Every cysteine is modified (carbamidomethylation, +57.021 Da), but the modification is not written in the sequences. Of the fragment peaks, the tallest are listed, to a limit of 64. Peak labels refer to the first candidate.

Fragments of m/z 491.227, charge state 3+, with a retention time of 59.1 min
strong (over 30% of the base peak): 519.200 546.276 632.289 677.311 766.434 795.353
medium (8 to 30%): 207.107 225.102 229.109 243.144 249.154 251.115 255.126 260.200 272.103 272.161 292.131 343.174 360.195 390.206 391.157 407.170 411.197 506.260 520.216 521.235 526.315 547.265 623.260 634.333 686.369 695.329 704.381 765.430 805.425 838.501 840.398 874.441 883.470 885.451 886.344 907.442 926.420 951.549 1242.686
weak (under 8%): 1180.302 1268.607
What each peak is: y3 +QGR = 360.195 | y4 +W = 546.276 | y5 +M = 677.311 | y6 +Y = 840.398 | b2 +SH = 225.102 | b4 +YM = 519.200 | b5 +L = 632.289 | b6 +Y = 795.353 | y3-NH3 = 343.174
Possible sequences: {"SHYMLYMWQGR": 0.99}
Modifications: none | Explained intensity: 35% | Neutral mass: 1470.659 Da

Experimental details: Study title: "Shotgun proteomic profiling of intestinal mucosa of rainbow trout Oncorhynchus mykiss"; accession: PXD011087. Sample source (organism): Oncorhynchus mykiss. Sample details: material: posterior intestinal mucosa; treatment: mock exposure (sterile tryptic soya broth); time: 3 days post exposure; extract: FASP tryptic digest. For digestion, trypsin was used. The spectra were recorded on TripleTOF 5600.